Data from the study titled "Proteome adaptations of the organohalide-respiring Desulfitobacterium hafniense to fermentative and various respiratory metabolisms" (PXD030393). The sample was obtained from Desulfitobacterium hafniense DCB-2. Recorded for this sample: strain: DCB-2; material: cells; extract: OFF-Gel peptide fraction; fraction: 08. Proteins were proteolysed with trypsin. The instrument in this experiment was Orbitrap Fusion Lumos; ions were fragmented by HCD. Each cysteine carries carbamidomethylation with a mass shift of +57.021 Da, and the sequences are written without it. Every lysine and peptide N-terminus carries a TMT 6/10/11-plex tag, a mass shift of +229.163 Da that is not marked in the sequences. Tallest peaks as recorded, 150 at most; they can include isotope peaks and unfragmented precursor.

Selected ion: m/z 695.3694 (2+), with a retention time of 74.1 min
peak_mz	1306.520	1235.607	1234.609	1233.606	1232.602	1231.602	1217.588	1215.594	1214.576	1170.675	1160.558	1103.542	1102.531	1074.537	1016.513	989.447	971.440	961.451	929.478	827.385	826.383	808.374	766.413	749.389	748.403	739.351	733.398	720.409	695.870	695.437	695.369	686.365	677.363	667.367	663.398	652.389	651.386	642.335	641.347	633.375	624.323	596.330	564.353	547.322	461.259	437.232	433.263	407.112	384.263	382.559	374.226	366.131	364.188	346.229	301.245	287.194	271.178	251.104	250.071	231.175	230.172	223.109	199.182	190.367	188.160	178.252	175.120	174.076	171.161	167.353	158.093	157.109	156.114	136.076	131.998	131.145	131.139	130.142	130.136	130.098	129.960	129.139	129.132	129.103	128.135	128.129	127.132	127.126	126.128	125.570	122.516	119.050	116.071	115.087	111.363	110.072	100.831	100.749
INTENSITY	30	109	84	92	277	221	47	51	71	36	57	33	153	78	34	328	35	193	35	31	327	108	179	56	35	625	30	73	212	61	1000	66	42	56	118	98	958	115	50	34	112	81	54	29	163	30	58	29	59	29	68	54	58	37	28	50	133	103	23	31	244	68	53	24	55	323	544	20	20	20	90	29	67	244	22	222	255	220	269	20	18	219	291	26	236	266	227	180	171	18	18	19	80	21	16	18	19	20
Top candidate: GSSYN[Deamidated]SYLIR
Match confidence: 0.99
Modified residues: deamidation on N5
Protein match: Beta-lactamase domain protein (Dhaf_1187, B8G130)
Residues: 32-41
Neutral mass: 1388.724 Da
Ion assignments: reporter ion 126.13, reporter ion 127.13, reporter ion 127.13, reporter ion 128.13, reporter ion 128.14, reporter ion 129.13, reporter ion 129.14, reporter ion 130.14, reporter ion 130.14, reporter ion 131.14, reporter ion 131.15, Y immonium 136.08, y1-H2O 157.11, y1-NH3 158.09, y1 175.12, int(SY-CO) 223.11, whole tag 230.17, whole tag 13C 231.18, int(SY) 251.10, y2-NH3 271.18, b1 287.19, a2 346.23, int(SYL) 364.19, int(SYN[Deamidated]) 366.13, b2 374.23, y3-NH3 384.26, a3 433.26, b3 461.26, y4-NH3 547.32, y4 564.35, a4 596.33, b4 624.32, y5-H2O 633.38, y5 651.39, y5 13C 652.39, p-H2O^2 686.37, p^2 695.37, p^2 13C 695.87, b5 739.35, y6-H2O 748.40, y6-NH3 749.39, y6 766.41, b6-H2O 808.37, b6 826.38, b6 13C 827.39, y7 929.48, a7 961.45, b7-H2O 971.44, b7 989.45, y8 1016.51, a8 1074.54, b8 1102.53, b8 13C 1103.54